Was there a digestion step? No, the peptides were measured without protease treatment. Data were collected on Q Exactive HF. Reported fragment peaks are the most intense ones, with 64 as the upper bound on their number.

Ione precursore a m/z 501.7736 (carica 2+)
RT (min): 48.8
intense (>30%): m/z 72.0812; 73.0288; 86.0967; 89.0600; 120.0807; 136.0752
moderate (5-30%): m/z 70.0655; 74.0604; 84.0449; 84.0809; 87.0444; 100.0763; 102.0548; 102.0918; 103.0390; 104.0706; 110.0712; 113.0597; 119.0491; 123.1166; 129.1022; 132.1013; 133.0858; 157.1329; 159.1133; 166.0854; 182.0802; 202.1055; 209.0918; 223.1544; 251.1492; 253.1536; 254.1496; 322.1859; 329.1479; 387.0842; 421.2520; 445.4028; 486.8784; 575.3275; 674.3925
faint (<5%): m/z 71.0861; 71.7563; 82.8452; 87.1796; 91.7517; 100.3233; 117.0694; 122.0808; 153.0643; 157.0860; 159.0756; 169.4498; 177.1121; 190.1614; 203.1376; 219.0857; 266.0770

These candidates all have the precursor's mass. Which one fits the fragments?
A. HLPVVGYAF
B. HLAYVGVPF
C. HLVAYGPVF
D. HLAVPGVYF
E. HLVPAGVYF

Result: D, HLAVPGVYF.

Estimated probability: 99%
Matched peaks:
166.0854,y1
329.1479,y2
251.1492,b2
322.1859,b3
421.2520,b4
575.3275,b6
674.3925,b7
223.1544,a2
254.1496,int(VPG)
70.0655,imm. P
72.0812,imm. V
86.0967,imm. L/I
110.0712,imm. H
120.0807,imm. F
136.0752,imm. Y